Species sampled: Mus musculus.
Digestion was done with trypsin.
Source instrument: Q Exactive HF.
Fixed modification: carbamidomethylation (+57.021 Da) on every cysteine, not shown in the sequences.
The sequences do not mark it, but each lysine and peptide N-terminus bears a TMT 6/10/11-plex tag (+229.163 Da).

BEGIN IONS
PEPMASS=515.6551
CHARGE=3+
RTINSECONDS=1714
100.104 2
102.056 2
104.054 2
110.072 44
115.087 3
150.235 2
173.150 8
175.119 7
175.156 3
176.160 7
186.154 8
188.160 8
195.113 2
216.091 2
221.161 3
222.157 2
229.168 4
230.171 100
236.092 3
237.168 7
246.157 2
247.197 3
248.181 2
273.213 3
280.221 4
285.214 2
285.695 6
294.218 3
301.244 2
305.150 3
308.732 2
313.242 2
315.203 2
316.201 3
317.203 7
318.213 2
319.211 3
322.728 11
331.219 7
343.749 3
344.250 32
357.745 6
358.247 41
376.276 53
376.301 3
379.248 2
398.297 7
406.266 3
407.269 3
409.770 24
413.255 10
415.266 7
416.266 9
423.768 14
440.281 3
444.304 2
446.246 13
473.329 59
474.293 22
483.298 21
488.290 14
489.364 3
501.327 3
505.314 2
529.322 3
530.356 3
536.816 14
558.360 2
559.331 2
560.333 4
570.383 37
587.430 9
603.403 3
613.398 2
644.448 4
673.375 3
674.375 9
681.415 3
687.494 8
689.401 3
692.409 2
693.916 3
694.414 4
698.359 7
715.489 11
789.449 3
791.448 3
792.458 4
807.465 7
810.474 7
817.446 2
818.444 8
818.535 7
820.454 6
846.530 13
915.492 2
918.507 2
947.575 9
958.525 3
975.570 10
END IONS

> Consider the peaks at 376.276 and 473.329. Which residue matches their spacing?
Gap of 97.053 observed, consistent with residue mass 97.053 for proline (P).

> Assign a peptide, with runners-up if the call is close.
{"KGAMEPPK": "99%"}

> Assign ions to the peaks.
102.056 imm(E)
104.054 imm(M)
230.171 intact tag
237.168 y2 2+
285.695 y3 2+
294.218 b1 2+
322.728 b2 2+
358.247 b3 2+
376.276 y1
423.768 b4 2+
473.329 y2
488.290 b5 2+
536.816 b6 2+
570.383 y3
587.430 b1
644.448 b2
681.415 y4-H2O
687.494 a3
715.489 b3
818.535 a4
846.530 b4
947.575 a5
958.525 y7
975.570 b5

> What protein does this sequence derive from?
Myomesin-1 (Myom1, Q62234), residues 1654 to 1661.

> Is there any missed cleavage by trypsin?
Yes, 1; the enzyme did not cut after K1.